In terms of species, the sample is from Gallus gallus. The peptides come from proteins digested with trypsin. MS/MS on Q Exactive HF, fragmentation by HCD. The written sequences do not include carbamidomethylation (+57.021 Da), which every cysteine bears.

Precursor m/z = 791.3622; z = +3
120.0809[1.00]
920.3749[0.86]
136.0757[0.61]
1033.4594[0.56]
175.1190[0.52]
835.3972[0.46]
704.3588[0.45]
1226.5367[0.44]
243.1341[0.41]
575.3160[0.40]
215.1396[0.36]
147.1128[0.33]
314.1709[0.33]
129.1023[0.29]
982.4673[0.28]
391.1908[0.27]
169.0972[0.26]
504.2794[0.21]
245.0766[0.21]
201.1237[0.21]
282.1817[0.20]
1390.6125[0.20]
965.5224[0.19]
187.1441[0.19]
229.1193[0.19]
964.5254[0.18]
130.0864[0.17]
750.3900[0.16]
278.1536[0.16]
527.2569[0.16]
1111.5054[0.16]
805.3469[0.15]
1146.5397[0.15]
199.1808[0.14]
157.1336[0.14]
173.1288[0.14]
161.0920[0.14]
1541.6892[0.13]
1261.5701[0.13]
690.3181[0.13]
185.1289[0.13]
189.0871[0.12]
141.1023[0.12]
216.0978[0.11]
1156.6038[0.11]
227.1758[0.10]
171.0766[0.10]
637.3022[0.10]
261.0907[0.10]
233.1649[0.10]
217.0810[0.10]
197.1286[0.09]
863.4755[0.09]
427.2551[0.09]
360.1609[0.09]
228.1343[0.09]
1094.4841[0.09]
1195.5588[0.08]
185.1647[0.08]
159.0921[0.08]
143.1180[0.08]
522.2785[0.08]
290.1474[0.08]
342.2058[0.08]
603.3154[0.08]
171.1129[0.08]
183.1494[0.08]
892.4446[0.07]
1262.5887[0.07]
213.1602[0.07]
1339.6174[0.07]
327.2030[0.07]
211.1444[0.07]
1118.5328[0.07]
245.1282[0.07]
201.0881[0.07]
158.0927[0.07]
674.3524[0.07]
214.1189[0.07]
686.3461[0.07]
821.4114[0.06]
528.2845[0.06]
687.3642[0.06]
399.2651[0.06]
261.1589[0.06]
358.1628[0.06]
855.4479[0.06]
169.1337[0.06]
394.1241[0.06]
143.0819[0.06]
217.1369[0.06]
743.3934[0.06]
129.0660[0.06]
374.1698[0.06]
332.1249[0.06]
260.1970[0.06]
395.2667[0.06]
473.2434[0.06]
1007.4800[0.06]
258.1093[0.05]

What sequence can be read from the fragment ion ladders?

Precursor m/z 791.3622 at 3+ works out to 2371.065 Da neutral mass.

From a start of water plus a proton (19.018), the y ions read from the C-terminal end:
y1 175.1190: +156.1012 = R
y2 290.1474: +115.0284 = D
y3 391.1908: +101.0434 = T
y4 504.2794: +113.0886 = L/I
y5 575.3160: +71.0366 = A
y6 704.3588: +129.0428 = E
y7 835.3972: +131.0384 = M
y8 982.4673: +147.0701 = F
y9 1111.5054: +129.0381 = E
y10 1226.5367: +115.0313 = D
y11 1339.6174: +113.0807 = L/I
MH+ exceeds the last y ion by 1032.45, corresponding to residues not identified by this step

With a proton (1.007) as the starting point, the b ladder from the N-terminus reads:
b(n) 527.2569: +526.2496 = residues not identified by this step
b(n) 690.3181: +163.0612 = Y
b(n) 805.3469: +115.0288 = D
b(n) 920.3749: +115.0280 = D
b(n) 1033.4594: +113.0845 = L/I
b(n) 1146.5397: +113.0803 = L/I
b(n) 1261.5701: +115.0304 = D
b(n) 1390.6125: +129.0424 = E

The steps fix [gap 526.2496]YDDLLDEFMEALTDR, where a mass stands for residues that they leave open. L = Leu or Ile.

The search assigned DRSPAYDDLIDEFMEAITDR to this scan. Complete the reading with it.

Gap 526.2496 -> DRSPA (526.250)
Peptide mass: 2371.064 Da (calculated).

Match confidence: 99%
Fragment assignments:
- 120.0809: imm. F
- 136.0757: imm. Y
- 141.1023: int PA-CO
- 157.1336: int AI-CO
- 158.0927: y1-NH3
- 169.0972: int PA
- 175.1190: y1
- 185.1289: int AI
- 187.1441: int IT-CO
- 189.0871: int TD-CO
- 197.1286: int IT-H2O
- 199.1808: int LI-CO
- 201.0881: int EA
- 201.1237: int DL-CO
- 215.1396: int IT
- 217.0810: int TD
- 227.1758: int LI
- 229.1193: int DL
- 245.0766: int DE
- 261.0907: int ME
- 290.1474: y2
- 314.1709: int EAI
- 332.1249: int MEA
- 358.1628: int IDE
- 374.1698: y3-NH3
- 391.1908: y3
- 394.1241: int YDD
- 504.2794: y4
- 527.2569: b5
- 575.3160: y5
- 686.3461: y6-H2O
- 690.3181: b6
- 704.3588: y6
- 805.3469: b7
- 835.3972: y7
- 920.3749: b8
- 982.4673: y8
- 1033.4594: b9
- 1094.4841: y9-NH3
- 1111.5054: y9
- 1146.5397: b10
- 1226.5367: y10
- 1261.5701: b11
- 1339.6174: y11
- 1390.6125: b12